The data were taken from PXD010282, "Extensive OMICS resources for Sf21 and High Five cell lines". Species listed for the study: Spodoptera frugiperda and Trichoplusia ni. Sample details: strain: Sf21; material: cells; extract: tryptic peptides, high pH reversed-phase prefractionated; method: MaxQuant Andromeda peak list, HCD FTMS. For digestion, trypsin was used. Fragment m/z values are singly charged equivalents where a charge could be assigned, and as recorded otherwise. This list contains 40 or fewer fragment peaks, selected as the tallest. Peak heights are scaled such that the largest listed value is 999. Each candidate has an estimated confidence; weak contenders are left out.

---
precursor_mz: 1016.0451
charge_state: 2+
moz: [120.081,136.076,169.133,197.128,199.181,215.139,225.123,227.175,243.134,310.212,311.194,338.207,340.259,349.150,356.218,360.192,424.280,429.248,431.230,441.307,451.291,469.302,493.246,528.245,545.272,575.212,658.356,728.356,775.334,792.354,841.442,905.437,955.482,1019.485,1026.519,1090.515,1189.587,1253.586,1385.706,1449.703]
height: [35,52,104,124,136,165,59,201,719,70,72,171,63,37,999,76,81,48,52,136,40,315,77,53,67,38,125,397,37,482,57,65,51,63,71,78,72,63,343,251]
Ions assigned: 493.246 (y4); 792.354 (y7); 905.437 (y8); 1019.485 (y9); 1090.515 (y10); 1253.586 (y11); 1449.703 (y13); 243.134 (b2); 356.218 (b3); 469.302 (b4); 429.248 (y4-CH4SO); 728.356 (y7-CH4SO); 775.334 (y7-NH3); 841.442 (y8-CH4SO); 955.482 (y9-CH4SO); 1026.519 (y10-CH4SO); 1189.587 (y11-CH4SO); 1385.706 (y13-CH4SO); 225.123 (b2-H2O); 338.207 (b3-H2O); 451.291 (b4-H2O); 215.139 (a2); 441.307 (a4); 169.133 (internal PV-CO); 197.128 (internal PV); 199.181 (internal LI-CO); 227.175 (internal LI); 310.212 (internal LPV); 340.259 (internal LII); 349.150 (internal YAN); 360.192 (internal PVY); 431.230 (internal PVYA); 545.272 (internal PVYAN); 575.212 (internal PSDM(+15.99)Q); 658.356 (internal PVYANL); 136.076 (imm Y)
Likeliest peptide: ELIILPVYANLPSDM(+15.99)QAK (confidence 99%)
Chemical formula: C92H151N21O28S
Calculated mass: 2030.0758 Da
Error: -0.1 ppm
Explained intensity: 96%
Bond coverage: 10 of 17
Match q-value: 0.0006